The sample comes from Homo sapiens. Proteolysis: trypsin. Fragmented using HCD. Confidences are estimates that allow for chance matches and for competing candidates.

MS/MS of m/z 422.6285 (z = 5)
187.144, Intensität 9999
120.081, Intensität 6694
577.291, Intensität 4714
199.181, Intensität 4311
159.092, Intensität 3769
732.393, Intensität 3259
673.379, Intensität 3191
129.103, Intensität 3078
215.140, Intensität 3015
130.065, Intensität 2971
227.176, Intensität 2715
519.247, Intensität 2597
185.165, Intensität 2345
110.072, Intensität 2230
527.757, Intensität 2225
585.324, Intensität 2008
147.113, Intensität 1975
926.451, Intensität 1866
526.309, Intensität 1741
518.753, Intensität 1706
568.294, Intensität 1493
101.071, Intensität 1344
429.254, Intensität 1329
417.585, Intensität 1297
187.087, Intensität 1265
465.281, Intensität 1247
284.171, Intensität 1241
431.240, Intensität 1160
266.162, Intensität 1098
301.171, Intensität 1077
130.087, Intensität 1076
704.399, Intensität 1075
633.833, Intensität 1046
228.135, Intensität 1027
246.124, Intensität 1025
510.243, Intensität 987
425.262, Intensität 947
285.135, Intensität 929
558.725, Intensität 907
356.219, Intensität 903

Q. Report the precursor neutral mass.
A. 2108.106 Da, i.e. (m/z − 1.00728) × 5.

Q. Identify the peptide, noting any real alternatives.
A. {"LLESWLTLVQDDKHFHK": "99%"}

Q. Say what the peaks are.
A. 187.14 -> internal LT-CO; 120.08 -> Imm-F; 577.29 -> y9^2; 199.18 -> a2; 159.09 -> Imm-W; 732.39 -> y12-NH3^2; 129.10 -> y1-H2O; 215.14 -> internal LT; 227.18 -> b2; 519.25 -> y8-NH3^2; 110.07 -> Imm-H; 527.76 -> y8^2; 147.11 -> y1; 926.45 -> y7; 518.75 -> y8-H2O^2; 568.29 -> y4; 101.07 -> Imm-Q; 284.17 -> y2; 431.24 -> y3; 266.16 -> y2-H2O; 130.09 -> y1-NH3; 633.83 -> y10^2; 228.14 -> internal VQ; 285.14 -> internal HF; 356.22 -> b3

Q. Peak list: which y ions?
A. y1, y2, y3, y4, y7, y8, y9 and y10.

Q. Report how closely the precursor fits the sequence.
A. +0.3 ppm, based on a calculated m/z of 422.6284.

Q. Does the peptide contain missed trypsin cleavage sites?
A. Number missed: 1, directly after K13.

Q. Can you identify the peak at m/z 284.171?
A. m/z 284.171 = y2; the last 2 residues (HK), charge 1+.